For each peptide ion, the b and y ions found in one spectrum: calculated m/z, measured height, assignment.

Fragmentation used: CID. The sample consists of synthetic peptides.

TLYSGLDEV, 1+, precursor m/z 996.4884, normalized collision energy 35
[
362.16 2 = y(3)
378.20 1 = b(3)
465.23 3 = b(4)
475.24 1 = y(4)
522.26 4 = b(5)
532.26 8 = y(5)
619.29 41 = y(6)
635.34 30 = b(6)
750.37 42 = b(7)
782.36 75 = y(7)
879.41 100 = b(8)
895.44 1 = y(8)
]

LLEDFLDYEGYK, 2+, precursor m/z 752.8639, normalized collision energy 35
[
227.18 17 = b(2)
310.18 2 = y(2)
356.22 13 = b(3)
367.20 15 = y(3)
444.21 1 = y(7)^2+
471.24 18 = b(4)
496.24 30 = y(4)
517.75 1 = y(8)^2+
575.26 4 = y(9)^2+
618.31 28 = b(5)
639.78 31 = y(10)^2+
659.30 35 = y(5)
696.32 16 = y(11)^2+
731.40 58 = b(6)
774.33 89 = y(6)
846.42 15 = b(7)
887.41 83 = y(7)
1009.49 11 = b(8)
1034.48 38 = y(8)
1138.53 15 = b(9)
1149.51 40 = y(9)
1195.55 5 = b(10)
1278.55 100 = y(10)
1358.62 10 = b(11)
]

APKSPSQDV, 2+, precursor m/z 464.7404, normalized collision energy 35
[
169.10 5 = b(2)
233.11 16 = y(2)
241.14 1 = b(5)^2+
284.66 1 = b(6)^2+
297.19 11 = b(3)
348.69 3 = b(7)^2+
361.17 3 = y(3)
380.70 1 = y(7)^2+
384.22 8 = b(4)
406.20 100 = b(8)^2+
429.22 77 = y(8)^2+
448.20 3 = y(4)
481.28 2 = b(5)
545.26 8 = y(5)
568.31 5 = b(6)
632.29 16 = y(6)
696.37 27 = b(7)
760.38 19 = y(7)
811.39 9 = b(8)
857.44 3 = y(8)
]

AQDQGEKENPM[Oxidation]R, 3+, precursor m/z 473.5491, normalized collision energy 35
[
175.12 1 = y(1)
200.10 9 = b(2)
210.11 2 = y(3)^2+
267.13 1 = y(4)^2+
315.13 4 = b(3)
322.15 1 = y(2)
331.65 1 = y(5)^2+
379.18 1 = b(7)^2+
419.21 8 = y(3)
443.19 4 = b(4)
460.22 1 = y(7)^2+
488.73 8 = y(8)^2+
500.21 1 = b(5)
500.72 4 = b(9)^2+
533.25 2 = y(4)
552.76 11 = y(9)^2+
610.27 100 = y(10)^2+
629.25 1 = b(6)
662.29 1 = y(5)
674.30 3 = y(11)^2+
757.35 1 = b(7)
790.39 1 = y(6)
886.39 1 = b(8)
976.45 1 = y(8)
1000.43 1 = b(9)
]

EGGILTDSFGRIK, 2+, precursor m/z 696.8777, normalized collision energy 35
[
244.09 7 = b(3)
260.20 5 = y(2)
354.21 1 = y(6)^2+
357.18 14 = b(4)
411.73 1 = y(7)^2+
416.30 5 = y(3)
462.25 4 = y(8)^2+
470.26 8 = b(5)
473.32 24 = y(4)
567.28 6 = b(11)^2+
571.31 3 = b(6)
575.33 11 = y(10)^2+
603.85 27 = y(11)^2+
620.39 17 = y(5)
623.82 4 = b(12)^2+
632.36 67 = y(12)^2+
686.34 16 = b(7)
707.42 100 = y(6)
773.37 2 = b(8)
822.45 52 = y(7)
920.44 2 = b(9)
923.49 96 = y(8)
977.46 1 = b(10)
1036.58 64 = y(9)
1133.56 13 = b(11)
1149.66 1 = y(10)
1206.68 1 = y(11)
1246.64 20 = b(12)
1263.71 1 = y(12)
]

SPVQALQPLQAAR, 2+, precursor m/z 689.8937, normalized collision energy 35
[
246.16 1 = y(2)
284.16 3 = b(3)
317.19 5 = y(3)
328.20 1 = y(6)^2+
392.23 1 = y(7)^2+
412.22 10 = b(4)
445.25 5 = y(4)
483.26 15 = b(5)
484.29 3 = y(9)^2+
548.32 4 = y(10)^2+
558.34 1 = y(5)
596.34 24 = b(6)
597.85 9 = y(11)^2+
646.38 4 = y(12)^2+
655.39 100 = y(6)
724.40 35 = b(7)
783.45 51 = y(7)
821.45 1 = b(8)
896.53 34 = y(8)
934.54 3 = b(9)
967.57 27 = y(9)
1062.59 5 = b(10)
1095.63 13 = y(10)
1133.63 2 = b(11)
1194.70 2 = y(11)
1204.67 4 = b(12)
]

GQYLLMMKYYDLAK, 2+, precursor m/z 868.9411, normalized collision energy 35
[
331.23 17 = y(3)
349.15 22 = b(3)
446.26 8 = y(4)
462.23 13 = b(4)
483.25 1 = b(8)^2+
516.27 1 = y(8)^2+
575.32 12 = b(5)
581.79 3 = y(9)^2+
609.32 14 = y(5)
638.33 6 = y(10)^2+
646.31 1 = b(10)^2+
694.87 18 = y(11)^2+
703.83 3 = b(11)^2+
706.36 15 = b(6)
760.37 1 = b(12)^2+
772.39 58 = y(6)
776.40 44 = y(12)^2+
795.89 2 = b(13)^2+
837.40 19 = b(7)
840.43 4 = y(13)^2+
900.48 39 = y(7)
965.49 3 = b(8)
1031.52 68 = y(8)
1128.56 15 = b(9)
1162.56 100 = y(9)
1275.65 60 = y(10)
1291.62 10 = b(10)
1388.73 16 = y(11)
1406.65 39 = b(11)
1519.73 14 = b(12)
1551.79 9 = y(12)
1590.77 17 = b(13)
]

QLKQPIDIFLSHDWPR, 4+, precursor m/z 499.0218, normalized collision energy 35
[
175.12 1 = y(1)
237.45 1 = y(5)^3+
242.15 1 = b(2)
266.46 1 = y(6)^3+
272.17 1 = y(2)
287.14 1 = y(4)^2+
298.18 2 = b(5)^2+
304.16 1 = y(7)^3+
353.18 3 = y(8)^3+
354.72 8 = b(6)^2+
355.67 3 = y(5)^2+
370.24 1 = b(3)
390.87 3 = y(9)^3+
399.19 4 = y(6)^2+
412.24 2 = b(7)^2+
429.22 2 = y(10)^3+
455.73 5 = y(7)^2+
458.25 6 = y(3)
466.91 1 = y(11)^3+
468.78 8 = b(8)^2+
474.27 1 = b(12)^3+
499.26 1 = y(12)^3+
512.61 1 = b(13)^3+
529.26 19 = y(8)^2+
542.31 1 = b(9)^2+
573.28 6 = y(4)
574.64 2 = b(14)^3+
584.65 8 = y(14)^3+
585.81 11 = y(9)^2+
595.36 1 = b(5)
598.86 1 = b(10)^2+
606.99 1 = b(15)^3+
622.34 2 = y(15)^3+
642.37 1 = b(11)^2+
643.32 100 = y(10)^2+
699.86 2 = y(11)^2+
708.44 1 = b(6)
710.34 1 = y(5)
748.39 4 = y(12)^2+
768.41 1 = b(13)^2+
797.37 2 = y(6)
812.42 1 = y(13)^2+
823.47 1 = b(7)
861.45 1 = b(14)^2+
876.47 1 = y(14)^2+
909.98 1 = b(15)^2+
910.45 1 = y(7)
933.01 1 = y(15)^2+
1057.52 1 = y(8)
1083.62 1 = b(9)
1170.61 1 = y(9)
1285.63 1 = y(10)
]

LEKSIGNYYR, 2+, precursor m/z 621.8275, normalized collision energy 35
[
175.12 1 = y(1)
243.13 4 = b(2)
286.18 1 = b(5)^2+
338.18 3 = y(2)
371.23 6 = b(3)
393.20 1 = y(6)^2+
436.72 1 = y(7)^2+
453.24 1 = b(8)^2+
458.26 11 = b(4)
500.76 100 = y(8)^2+
501.25 100 = y(3)
534.77 1 = b(9)^2+
565.29 14 = y(9)^2+
571.34 11 = b(5)
615.29 5 = y(4)
628.37 1 = b(6)
672.31 49 = y(5)
742.41 1 = b(7)
785.39 31 = y(6)
872.43 74 = y(7)
905.47 1 = b(8)
1000.52 14 = y(8)
1068.54 2 = b(9)
1129.56 1 = y(9)
]

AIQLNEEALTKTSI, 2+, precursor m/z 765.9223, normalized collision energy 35
[
219.13 4 = y(2)
313.19 15 = b(3)
320.18 21 = y(3)
367.23 1 = y(7)^2+
426.27 7 = b(4)
448.28 69 = y(4)
496.27 4 = y(9)^2+
540.31 7 = b(5)
549.32 60 = y(5)
553.29 2 = y(10)^2+
606.34 38 = b(11)^2+
609.83 4 = y(11)^2+
656.86 80 = b(12)^2+
662.41 47 = y(6)
669.36 27 = b(6)
673.86 58 = y(12)^2+
700.38 90 = b(13)^2+
730.40 25 = y(13)^2+
733.45 33 = y(7)
798.40 16 = b(7)
862.49 11 = y(8)
869.44 23 = b(8)
982.52 57 = b(9)
991.53 14 = y(9)
1083.57 100 = b(10)
1105.57 17 = y(10)
1211.66 44 = b(11)
1218.66 16 = y(11)
1312.71 52 = b(12)
1346.72 4 = y(12)
1399.74 2 = b(13)
]

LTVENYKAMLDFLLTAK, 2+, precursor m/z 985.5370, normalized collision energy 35
[
314.21 2 = b(3)
319.20 10 = y(3)
432.28 11 = y(4)
443.25 5 = b(4)
460.25 3 = b(8)^2+
525.77 3 = b(9)^2+
526.30 3 = y(9)^2+
545.37 7 = y(5)
557.29 7 = b(5)
582.31 3 = b(10)^2+
625.86 5 = y(11)^2+
639.82 8 = b(11)^2+
692.43 48 = y(6)
707.39 7 = y(12)^2+
713.36 15 = b(12)^2+
720.36 18 = b(6)
764.42 30 = y(13)^2+
769.90 8 = b(13)^2+
807.46 28 = y(7)
826.44 7 = b(14)^2+
828.94 31 = y(14)^2+
848.45 17 = b(7)
876.97 10 = b(15)^2+
878.47 54 = y(15)^2+
912.48 15 = b(16)^2+
919.49 30 = b(8)
920.55 45 = y(8)
928.99 27 = y(16)^2+
1050.53 24 = b(9)
1051.59 53 = y(9)
1122.62 100 = y(10)
1163.61 30 = b(10)
1250.72 64 = y(11)
1278.64 41 = b(11)
1413.78 29 = y(12)
1425.71 10 = b(12)
1527.82 16 = y(13)
1538.79 17 = b(13)
1651.88 13 = b(14)
1656.87 5 = y(14)
1752.92 8 = b(15)
1755.93 2 = y(15)
1823.96 4 = b(16)
]

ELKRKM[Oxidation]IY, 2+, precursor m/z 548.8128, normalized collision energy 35
[
182.08 5 = y(1)
243.13 1 = b(2)
264.17 1 = b(4)^2+
295.17 8 = y(2)
363.70 1 = y(5)^2+
371.23 1 = b(3)
401.73 7 = b(6)^2+
427.75 20 = y(6)^2+
442.20 9 = y(3)
458.28 100 = b(7)^2+
484.29 79 = y(7)^2+
527.33 11 = b(4)
570.30 6 = y(4)
655.42 13 = b(5)
726.40 11 = y(5)
802.46 9 = b(6)
854.49 10 = y(6)
915.54 2 = b(7)
967.58 1 = y(7)
]

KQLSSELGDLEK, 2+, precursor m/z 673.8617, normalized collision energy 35
[
257.16 6 = b(2)
276.16 6 = y(2)
337.69 1 = y(6)^2+
370.24 9 = b(3)
389.24 32 = y(3)
393.72 1 = b(7)^2+
402.21 3 = y(7)^2+
422.23 2 = b(8)^2+
457.28 4 = b(4)
489.24 1 = y(9)^2+
504.27 6 = y(4)
536.29 1 = b(10)^2+
544.31 3 = b(5)
561.29 31 = y(5)
600.81 62 = b(11)^2+
609.81 15 = y(11)^2+
786.44 12 = b(7)
803.41 14 = y(7)
843.46 3 = b(8)
890.45 28 = y(8)
958.48 46 = b(9)
977.48 77 = y(9)
1071.57 13 = b(10)
1090.56 100 = y(10)
1200.61 34 = b(11)
1218.62 66 = y(11)
]